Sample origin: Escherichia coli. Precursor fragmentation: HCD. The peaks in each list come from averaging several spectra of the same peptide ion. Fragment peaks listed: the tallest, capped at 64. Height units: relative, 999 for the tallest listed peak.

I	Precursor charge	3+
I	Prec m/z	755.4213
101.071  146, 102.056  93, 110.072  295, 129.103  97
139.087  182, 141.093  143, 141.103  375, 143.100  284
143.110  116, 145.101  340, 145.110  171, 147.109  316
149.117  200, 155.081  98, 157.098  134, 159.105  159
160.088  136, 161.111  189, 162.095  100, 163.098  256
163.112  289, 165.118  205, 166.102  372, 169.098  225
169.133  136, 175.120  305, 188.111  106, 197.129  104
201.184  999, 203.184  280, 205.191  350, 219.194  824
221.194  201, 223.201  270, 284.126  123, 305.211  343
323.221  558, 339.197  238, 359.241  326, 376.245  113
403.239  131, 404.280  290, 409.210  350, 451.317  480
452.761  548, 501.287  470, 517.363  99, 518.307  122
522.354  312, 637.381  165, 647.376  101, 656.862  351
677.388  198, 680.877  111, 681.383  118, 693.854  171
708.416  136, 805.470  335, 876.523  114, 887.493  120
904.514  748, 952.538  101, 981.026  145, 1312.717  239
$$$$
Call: (+304.21)-RTDLNPPVDFPADAK(+304.21)
Conf.: firm, 99%
Elemental formula: C87[13C]14H162N26[15N]2O30
Calculated monoisotopic mass: 2263.2422 Da
Share of listed intensity explained: 35%
Bond coverage: 9 of 14
Source protein: UDP-3-O-acyl-N-acetylglucosamine deacetylase (lpxC, P0A725)
Protein positions: 41-55
Protein's organism: Escherichia coli
Marked peaks: b5 904.514; b5^2 452.761; y1 451.317; b6^2 501.287; b9^2 656.862; internal PPVD 409.210; cleaved tag 305.211; y5 805.470; y2 522.354; b9 1312.717; b3^2 339.197; b3 677.388; y3 637.381; y4 708.416; y5^2 403.239; internal PAD 284.126; b5-NH3 887.493; y10^2+i 681.383; a5 876.523; y10^2 680.877; y6 952.538